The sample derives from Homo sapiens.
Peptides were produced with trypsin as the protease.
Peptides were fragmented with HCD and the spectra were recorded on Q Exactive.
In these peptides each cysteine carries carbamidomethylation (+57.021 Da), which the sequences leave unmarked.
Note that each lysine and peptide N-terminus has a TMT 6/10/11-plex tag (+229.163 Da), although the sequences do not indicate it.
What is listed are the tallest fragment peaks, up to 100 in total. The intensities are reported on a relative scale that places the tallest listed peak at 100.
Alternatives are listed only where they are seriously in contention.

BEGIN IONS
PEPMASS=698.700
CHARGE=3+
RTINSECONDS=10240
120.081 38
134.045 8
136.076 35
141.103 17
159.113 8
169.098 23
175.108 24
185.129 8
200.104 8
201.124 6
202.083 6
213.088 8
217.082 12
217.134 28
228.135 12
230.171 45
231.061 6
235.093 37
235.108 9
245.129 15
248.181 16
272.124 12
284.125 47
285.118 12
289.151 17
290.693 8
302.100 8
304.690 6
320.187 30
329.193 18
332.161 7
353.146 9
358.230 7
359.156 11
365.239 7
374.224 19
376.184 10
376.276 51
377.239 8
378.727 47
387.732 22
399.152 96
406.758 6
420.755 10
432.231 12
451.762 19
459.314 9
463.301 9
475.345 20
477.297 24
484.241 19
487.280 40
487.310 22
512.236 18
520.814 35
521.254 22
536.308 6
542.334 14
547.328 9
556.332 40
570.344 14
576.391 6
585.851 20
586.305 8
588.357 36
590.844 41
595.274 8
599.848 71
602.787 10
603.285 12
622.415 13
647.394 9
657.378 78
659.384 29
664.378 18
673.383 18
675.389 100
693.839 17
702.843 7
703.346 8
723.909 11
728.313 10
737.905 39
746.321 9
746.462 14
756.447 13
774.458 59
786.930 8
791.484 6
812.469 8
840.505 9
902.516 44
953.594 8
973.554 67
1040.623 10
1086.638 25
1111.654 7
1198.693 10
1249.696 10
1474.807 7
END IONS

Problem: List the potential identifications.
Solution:
  GSITSVQAIYVPADDLTD (confidence 99%)

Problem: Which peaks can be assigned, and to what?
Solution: 134.05 [y1], 136.08 [Y immonium], 217.08 [y2-H2O], 230.17 [cleaved tag], 235.09 [y2], 284.13 [int(PAD)], 302.10 [int(ADD)], 374.22 [b2], 399.15 [int(PADD)], 459.31 [a3], 487.31 [b3], 512.24 [int(PADDL)], 570.34 [b4-H2O], 588.36 [b4], 647.39 [a5], 657.38 [b5-H2O], 675.39 [b5], 728.31 [y7-H2O], 746.32 [y7], 746.46 [a6], 756.45 [b6-H2O], 774.46 [b6], 902.52 [b7], 973.55 [b8], 1086.64 [b9], 1249.70 [b10]

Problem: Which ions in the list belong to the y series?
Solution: y1, y2 and y7.

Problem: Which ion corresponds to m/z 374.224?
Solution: m/z 374.224 is labelled b2, which refers to the first 2 residues (GS), charge 1+.

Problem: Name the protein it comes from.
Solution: ATP synthase F(1) complex subunit beta, mitochondrial (ATP5F1B, P06576), residues 352 to 369.